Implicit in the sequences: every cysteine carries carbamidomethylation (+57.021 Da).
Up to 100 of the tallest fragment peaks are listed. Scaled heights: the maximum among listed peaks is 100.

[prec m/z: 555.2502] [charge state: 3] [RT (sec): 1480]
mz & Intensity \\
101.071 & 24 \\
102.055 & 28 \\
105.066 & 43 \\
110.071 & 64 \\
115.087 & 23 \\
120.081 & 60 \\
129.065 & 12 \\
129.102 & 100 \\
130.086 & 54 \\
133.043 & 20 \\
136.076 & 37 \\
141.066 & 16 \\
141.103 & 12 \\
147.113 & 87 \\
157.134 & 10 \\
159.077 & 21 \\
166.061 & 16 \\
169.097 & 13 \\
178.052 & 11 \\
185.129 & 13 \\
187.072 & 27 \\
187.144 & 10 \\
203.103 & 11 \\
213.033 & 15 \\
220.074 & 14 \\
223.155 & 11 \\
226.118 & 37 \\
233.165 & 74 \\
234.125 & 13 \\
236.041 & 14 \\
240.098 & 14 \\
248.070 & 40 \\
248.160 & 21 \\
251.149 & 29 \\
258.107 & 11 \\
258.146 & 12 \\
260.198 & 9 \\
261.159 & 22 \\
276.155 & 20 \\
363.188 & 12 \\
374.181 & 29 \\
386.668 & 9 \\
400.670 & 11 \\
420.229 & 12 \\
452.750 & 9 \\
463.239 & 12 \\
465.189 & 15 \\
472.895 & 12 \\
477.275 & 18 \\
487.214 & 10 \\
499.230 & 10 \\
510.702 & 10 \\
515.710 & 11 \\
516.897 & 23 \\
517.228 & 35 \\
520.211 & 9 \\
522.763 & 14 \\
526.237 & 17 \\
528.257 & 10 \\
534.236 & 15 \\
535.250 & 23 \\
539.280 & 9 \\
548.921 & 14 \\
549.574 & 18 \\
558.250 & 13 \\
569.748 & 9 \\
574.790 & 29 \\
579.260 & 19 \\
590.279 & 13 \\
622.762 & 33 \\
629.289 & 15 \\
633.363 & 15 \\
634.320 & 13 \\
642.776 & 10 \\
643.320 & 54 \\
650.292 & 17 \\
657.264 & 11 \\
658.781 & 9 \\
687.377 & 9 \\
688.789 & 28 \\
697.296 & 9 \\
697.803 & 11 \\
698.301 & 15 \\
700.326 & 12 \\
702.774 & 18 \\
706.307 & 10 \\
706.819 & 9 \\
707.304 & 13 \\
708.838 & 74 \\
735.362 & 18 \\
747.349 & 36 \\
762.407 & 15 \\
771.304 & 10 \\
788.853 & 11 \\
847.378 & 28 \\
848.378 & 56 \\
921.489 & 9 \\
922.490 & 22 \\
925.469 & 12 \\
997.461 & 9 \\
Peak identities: 129.102 [y1-H2O+]; 147.113 [y1+]; 708.838 [y11++]; 110.071 [imm H]; 643.320 [y10++]; 130.086 [y1-NH3+]; 248.070 [b2+]; 622.762 [b10++]; 574.790 [y9++]; 102.055 [imm E]; 847.378 [y7-NH3+]; 101.071 [imm Q]; 535.250 [y4+]; 133.043 [imm C(cam)]; 549.574 [precursor-NH3+++]; 702.774 [b11++]; 735.362 [y6+]; 526.237 [y12+++]; 465.189 [b7++]; 220.074 [a2+]; 634.320 [y5+]; 700.326 [y11-NH3++]; 472.895 [y11+++]; 420.229 [y3+]; 515.710 [b8++]; 400.670 [b6++]; 788.853 [y12++]; 260.198 [y2+]
Putative IDs:
1. SCMHRQETVDCLK	99%
Mods: only the fixed ones | Molecular formula: C65H110N22O23S3 | Error: +0.7 ppm | Share of listed intensity explained: 40% | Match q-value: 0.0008 | Species: Homo sapiens

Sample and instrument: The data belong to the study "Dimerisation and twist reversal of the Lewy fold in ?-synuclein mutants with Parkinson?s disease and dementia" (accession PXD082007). Sample origin: Homo sapiens. The sample: material: brain; extract: sarkosyl-insoluble fraction; method: label-free LC-MS/MS, Q Exactive Plus. Protease used: trypsin. Frag. method: HCD.